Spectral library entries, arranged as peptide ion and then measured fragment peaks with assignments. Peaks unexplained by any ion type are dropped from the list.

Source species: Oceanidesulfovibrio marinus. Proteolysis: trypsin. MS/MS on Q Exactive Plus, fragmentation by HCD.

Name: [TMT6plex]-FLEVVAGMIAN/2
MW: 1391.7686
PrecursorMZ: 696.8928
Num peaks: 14
104.053 61 Imm-M
120.081 12 Imm-F
133.060 35 y1
185.128 11 int. IA
187.071 19 y2-NH3
204.097 37 y2
230.170 22 intact tag
619.363 21 b3
718.432 41 b4
817.500 27 b5
888.539 16 b6
945.559 100 b7
1048.609 9 a8
1076.600 36 b8
Confidence in the match: almost certain

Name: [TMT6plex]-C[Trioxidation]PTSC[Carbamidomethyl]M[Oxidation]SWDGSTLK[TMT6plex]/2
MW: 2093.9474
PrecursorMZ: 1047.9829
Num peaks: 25
230.170 12 intact tag
376.275 26 y1
381.163 100 b1
478.215 2 b2
489.359 9 y2
551.269 7 a3
561.253 15 b3-H2O
579.263 10 b3
590.406 7 y3
648.286 10 b4-H2O
666.296 2 b4
677.439 3 y4
734.460 19 y5
808.317 3 b5-H2O
849.487 10 y6
1035.565 6 y7
1122.598 8 y8
1205.636 3 y9-CH4SO
1269.638 3 y9
1365.669 5 y10-CH4SO
1429.664 6 y10
1452.699 3 y11-CH4SO
1516.694 5 y11
1650.802 5 y13-CH4SO
1714.796 6 y13
Confidence in the match: highly likely